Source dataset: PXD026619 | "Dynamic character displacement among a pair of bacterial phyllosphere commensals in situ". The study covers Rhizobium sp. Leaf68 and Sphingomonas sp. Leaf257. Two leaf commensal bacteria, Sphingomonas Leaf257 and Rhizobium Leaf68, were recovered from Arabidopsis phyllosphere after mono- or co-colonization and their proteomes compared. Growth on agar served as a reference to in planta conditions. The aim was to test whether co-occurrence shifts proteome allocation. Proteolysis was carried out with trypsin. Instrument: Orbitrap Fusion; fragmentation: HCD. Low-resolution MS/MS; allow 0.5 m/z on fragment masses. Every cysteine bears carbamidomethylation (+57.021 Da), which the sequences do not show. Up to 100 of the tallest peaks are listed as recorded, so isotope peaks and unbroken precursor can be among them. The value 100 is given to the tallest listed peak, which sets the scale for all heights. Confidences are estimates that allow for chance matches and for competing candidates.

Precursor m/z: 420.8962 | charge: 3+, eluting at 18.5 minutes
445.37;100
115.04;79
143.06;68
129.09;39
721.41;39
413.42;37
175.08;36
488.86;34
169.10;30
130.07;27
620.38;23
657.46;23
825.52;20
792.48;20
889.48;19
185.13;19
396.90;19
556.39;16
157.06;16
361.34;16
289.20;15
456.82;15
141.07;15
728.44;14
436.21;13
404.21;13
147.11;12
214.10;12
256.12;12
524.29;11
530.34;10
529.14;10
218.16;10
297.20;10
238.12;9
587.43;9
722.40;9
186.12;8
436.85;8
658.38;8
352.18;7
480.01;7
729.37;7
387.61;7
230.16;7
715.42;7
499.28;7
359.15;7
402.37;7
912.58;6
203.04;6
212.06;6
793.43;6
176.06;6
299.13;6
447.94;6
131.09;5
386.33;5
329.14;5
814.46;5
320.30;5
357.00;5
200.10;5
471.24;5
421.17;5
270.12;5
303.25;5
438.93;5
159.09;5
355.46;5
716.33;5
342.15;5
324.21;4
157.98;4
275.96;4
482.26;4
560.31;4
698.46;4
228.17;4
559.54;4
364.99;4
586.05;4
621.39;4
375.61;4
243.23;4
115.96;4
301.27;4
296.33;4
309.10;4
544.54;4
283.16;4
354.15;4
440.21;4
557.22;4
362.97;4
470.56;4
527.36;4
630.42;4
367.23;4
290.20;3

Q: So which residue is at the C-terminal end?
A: Arginine, i.e. R.

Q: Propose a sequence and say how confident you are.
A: AAAASPATGLM[Oxidation]KR
Posterior probability: 99%
Next best: none close

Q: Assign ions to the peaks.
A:
115.04 → a2
143.06 → b2
157.06 → y1-H2O
175.08 → y1
214.10 → b3
297.20 → y8³⁺
303.25 → y2
354.15 → b5-H2O
361.34 → y6²⁺
396.90 → y7²⁺
436.21 → y8-H2O²⁺
445.37 → y8²⁺
488.86 → y9²⁺
524.29 → y10²⁺
620.38 → y5
621.39 → y5+i
721.41 → y6
722.40 → y6+i
792.48 → y7
889.48 → y8